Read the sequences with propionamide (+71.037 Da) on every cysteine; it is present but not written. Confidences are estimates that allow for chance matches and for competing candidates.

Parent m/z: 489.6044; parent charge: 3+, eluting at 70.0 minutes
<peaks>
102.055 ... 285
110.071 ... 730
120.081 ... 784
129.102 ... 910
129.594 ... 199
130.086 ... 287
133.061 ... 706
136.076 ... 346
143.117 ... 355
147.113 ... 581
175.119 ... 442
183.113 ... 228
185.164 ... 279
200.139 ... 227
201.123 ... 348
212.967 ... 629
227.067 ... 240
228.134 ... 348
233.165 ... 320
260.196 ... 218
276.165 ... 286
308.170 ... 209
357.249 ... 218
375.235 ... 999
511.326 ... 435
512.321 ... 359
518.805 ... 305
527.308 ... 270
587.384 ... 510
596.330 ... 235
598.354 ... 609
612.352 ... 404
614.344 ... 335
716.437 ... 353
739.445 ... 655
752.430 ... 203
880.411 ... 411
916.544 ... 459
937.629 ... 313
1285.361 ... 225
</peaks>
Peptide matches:
* DQGIHSLEVLVTR - 0.99
Formula: C63H107N19O21 | Precursor mass error: +1.7 ppm | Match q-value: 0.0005 | Source protein: Mitochondrial disaggregase (CLPB, Q5E9N5) | Order not shown by the fragments: D1-Q2, G3-I4, S6-L7, V9-L10
Matched peaks:
175.12 → y1
276.17 → y2
375.24 → y3
587.38 → y5
716.44 → y6
916.54 → y8
527.31 → y9^2
612.35 → y11^2
880.41 → b8
596.33 → b11^2
227.07 → b2-NH3
308.17 → internal-GIH
102.06 → immonium E
110.07 → immonium H

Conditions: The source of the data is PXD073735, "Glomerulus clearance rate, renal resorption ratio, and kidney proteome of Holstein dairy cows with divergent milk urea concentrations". The sample material stems from Bos taurus. Sample details: strain: German Holstein; material: kidney cortex and medulla; medium: total mixed ration, 15% crude protein. Protein cleavage by trypsin. The instrument was Q Exactive HF.